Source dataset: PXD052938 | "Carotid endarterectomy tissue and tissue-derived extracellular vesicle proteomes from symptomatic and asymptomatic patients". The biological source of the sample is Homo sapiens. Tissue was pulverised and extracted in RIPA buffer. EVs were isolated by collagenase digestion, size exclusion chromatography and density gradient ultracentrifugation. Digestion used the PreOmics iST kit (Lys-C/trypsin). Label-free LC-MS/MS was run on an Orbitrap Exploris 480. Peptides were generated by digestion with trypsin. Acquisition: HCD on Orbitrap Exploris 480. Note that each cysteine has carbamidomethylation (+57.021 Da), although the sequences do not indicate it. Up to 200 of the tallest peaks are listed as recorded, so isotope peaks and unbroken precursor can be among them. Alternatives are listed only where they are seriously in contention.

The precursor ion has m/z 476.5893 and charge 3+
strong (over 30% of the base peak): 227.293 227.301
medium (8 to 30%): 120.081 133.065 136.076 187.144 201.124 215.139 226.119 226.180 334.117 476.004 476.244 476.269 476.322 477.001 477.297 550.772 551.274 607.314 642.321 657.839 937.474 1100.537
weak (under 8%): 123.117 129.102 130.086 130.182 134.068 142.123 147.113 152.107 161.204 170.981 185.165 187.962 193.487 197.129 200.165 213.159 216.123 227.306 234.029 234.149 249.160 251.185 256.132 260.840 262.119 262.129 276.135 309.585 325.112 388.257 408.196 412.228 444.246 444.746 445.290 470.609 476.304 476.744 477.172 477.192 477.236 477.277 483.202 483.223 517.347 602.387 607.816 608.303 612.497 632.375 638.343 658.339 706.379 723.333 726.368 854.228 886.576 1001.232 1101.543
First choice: LTIYDW(+3.99)DRLTK [good]
Formula: C65H102N16O20
Calculated mass: 1426.7456 Da
Error: +0.3 ppm
Intensity explained: 24%
Bonds covered: 7 of 10
Precursor neutral mass: 1426.746 Da
Order not shown by the fragments: D5-W6, R8-T10
Matched peaks: 129.102 y1-H2O | 130.086 y1-NH3 | 136.076 imm(Y) | 147.113 y1 | 187.144 a2 | 197.129 b2-H2O | 215.139 b2 | 517.347 y4 | 550.772 y8^2+ | 551.274 y8^2+ M+1 | 607.314 y9^2+ | 607.816 y9^2+ M+1 | 632.375 y5 | 657.839 y10^2+ | 658.339 y10^2+ M+1 | 937.474 y7 | 1100.537 y8 | 1101.543 y8 M+1